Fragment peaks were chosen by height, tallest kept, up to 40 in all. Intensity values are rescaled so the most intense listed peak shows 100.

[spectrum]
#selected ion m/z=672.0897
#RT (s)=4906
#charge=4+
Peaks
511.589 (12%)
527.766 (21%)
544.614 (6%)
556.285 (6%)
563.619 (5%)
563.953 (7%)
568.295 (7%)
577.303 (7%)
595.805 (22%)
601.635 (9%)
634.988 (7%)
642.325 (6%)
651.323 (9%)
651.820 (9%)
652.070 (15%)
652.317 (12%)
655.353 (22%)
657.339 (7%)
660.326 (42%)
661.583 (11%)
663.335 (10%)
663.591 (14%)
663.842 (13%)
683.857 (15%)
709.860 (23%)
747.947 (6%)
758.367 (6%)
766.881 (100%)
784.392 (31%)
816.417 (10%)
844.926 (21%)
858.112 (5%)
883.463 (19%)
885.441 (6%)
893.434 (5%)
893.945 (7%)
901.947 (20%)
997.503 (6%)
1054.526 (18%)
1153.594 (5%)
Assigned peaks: -
Call: not identified

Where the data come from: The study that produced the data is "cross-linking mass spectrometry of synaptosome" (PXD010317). Taxon: Mus musculus. Experimental condition: run type: fraction series; strain: C57BL/6; material: hippocampus; extract: synaptosome fraction; treatment: DSSO cross-linking; fraction: SCX fraction 17. The enzyme used for digestion was trypsin. Instrument: LTQ Orbitrap Elite; fragmentation: CID.